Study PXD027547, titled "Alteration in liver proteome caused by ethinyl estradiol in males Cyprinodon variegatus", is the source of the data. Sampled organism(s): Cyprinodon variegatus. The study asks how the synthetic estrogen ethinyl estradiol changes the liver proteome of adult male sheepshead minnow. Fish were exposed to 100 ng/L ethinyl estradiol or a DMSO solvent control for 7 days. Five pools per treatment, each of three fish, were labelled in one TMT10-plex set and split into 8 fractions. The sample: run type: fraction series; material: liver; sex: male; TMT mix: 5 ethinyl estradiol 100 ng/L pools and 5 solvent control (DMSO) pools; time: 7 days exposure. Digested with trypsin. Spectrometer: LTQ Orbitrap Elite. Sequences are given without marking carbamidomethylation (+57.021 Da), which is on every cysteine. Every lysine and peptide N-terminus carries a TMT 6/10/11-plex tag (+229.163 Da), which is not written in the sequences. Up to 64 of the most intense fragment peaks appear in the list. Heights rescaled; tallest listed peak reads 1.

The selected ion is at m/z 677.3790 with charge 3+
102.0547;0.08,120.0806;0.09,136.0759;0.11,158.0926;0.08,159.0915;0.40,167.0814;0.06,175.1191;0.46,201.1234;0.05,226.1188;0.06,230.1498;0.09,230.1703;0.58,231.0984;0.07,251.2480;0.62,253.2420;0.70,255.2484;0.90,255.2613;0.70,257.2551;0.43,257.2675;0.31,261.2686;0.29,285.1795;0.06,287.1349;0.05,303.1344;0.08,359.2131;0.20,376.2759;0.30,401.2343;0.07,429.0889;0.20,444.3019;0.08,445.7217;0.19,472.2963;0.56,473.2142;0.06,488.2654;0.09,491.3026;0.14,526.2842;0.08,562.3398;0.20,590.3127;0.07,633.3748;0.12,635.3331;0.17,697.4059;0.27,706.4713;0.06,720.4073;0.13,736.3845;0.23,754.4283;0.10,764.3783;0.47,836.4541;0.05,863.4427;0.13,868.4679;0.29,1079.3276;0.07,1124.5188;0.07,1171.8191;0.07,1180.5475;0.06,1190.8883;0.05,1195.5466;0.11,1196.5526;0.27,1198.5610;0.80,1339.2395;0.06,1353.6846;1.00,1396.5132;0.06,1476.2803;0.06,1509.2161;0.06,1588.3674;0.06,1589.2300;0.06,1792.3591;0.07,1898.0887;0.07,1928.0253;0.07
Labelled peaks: 102.0547 [E immonium]; 230.1703 [tag ion]; 359.2131 [b1]; 376.2759 [y1]; 444.3019 [a2]; 472.2963 [b2]; 491.3026 [y2]; 562.3398 [y3]; 633.3748 [y4]; 697.4059 [b4]; 720.4073 [y5]; 754.4283 [b5]; 836.4541 [y14 2+]; 868.4679 [b6]
Proposed sequence: EIPQGNVTEISAADK
Confidence: very high
Next best: none
Molecular formula: C82[13C]8H150N20[15N]2O30
Monoisotopic mass: 2029.1097 Da
Precursor mass error: +2.7 ppm
Bonds covered: 10 of 14
Order not shown by the fragments: P3-Q4, V7-I10